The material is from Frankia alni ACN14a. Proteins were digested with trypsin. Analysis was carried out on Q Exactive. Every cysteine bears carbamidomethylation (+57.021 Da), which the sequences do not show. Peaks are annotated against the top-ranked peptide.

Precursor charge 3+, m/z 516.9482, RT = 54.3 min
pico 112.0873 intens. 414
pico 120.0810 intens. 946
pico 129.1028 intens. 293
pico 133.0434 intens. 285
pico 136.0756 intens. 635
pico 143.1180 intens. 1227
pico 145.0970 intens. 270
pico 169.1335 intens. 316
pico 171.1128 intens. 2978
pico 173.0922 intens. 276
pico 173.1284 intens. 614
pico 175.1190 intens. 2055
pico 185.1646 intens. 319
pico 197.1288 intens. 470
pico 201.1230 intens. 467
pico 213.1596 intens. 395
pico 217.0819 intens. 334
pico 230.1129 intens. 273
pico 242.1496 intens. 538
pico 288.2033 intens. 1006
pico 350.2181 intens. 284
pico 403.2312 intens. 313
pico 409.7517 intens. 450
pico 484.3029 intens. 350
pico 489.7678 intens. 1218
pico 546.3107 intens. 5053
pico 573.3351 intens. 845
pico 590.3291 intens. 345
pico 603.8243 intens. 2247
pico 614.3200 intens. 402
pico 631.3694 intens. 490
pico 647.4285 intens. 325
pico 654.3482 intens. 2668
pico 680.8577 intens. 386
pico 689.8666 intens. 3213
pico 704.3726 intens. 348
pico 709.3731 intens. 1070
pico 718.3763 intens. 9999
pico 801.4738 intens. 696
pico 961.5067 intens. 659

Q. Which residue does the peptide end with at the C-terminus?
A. R, that is, arginine.

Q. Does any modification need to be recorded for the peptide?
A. No reportable modification.

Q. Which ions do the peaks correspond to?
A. immonium R-NH3 at 112.0873; immonium F at 120.0810; immonium C(cam) at 133.0434; a2 at 143.1180; AT-CO internal at 145.0970; b2 at 171.1128; AT internal at 173.0922; y1 at 175.1190; TD internal at 217.0819; GAT internal at 230.1129; b3 at 242.1496; y7^2 at 409.7517; y4-NH3 at 484.3029; y8^2 at 489.7678; y9^2 at 546.3107; y10^2 at 603.8243; y5-NH3 at 631.3694; y11^2 at 654.3482; y12-H2O^2 at 680.8577; y12^2 at 689.8666; y13-H2O^2 at 709.3731; y13^2 at 718.3763; y7-NH3 at 801.4738; y8-NH3 at 961.5067

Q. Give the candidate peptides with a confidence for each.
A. LGATDLCGLFGLRR
Reliability: very strong
Likely also present: VLHLLAAEMGIDLR (3+, m/z 517.63): b2 at 213.1596; y2 at 288.2033; b3 at 350.2181; y3 at 403.2312; y5 at 573.3351; b6 at 647.4285; y6 at 704.3726